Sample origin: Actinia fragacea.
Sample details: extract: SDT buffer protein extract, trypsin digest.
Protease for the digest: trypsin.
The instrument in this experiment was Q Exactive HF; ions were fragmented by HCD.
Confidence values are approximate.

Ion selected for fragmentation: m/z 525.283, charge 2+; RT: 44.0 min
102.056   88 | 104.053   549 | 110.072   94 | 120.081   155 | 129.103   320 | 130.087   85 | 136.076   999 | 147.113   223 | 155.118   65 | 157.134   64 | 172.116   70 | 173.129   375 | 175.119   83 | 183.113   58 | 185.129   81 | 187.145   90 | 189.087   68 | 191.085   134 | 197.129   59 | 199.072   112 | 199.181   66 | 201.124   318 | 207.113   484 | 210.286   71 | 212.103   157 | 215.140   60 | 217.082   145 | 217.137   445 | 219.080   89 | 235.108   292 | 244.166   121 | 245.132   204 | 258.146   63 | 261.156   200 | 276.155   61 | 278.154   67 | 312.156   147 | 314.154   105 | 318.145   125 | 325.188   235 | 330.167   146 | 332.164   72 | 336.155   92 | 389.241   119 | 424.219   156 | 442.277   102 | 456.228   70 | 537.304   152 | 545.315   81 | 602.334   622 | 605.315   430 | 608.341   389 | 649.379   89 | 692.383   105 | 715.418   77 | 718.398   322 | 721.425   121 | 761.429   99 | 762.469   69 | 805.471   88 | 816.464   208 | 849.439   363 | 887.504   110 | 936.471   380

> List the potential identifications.
LSMISELEK
Probability: 0.99
Other contenders: none

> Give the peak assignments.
{"102.056": "imm(E)", "104.053": "imm(M)", "129.103": "y1-H2O", "130.087": "y1-NH3", "147.113": "y1", "173.129": "a2", "183.113": "b2-H2O", "201.124": "b2", "258.146": "y2-H2O", "276.155": "y2", "314.154": "b3-H2O", "332.164": "b3", "389.241": "y3", "605.315": "y5", "718.398": "y6", "849.439": "y7", "936.471": "y8"}
Probable co-eluting peptide: ESLIALYNK, 2+, precursor 525.80. Ions: b2 217.082, y2 261.156, b3 330.167, y3 424.219, y4 537.304, y5 608.341, y6 721.425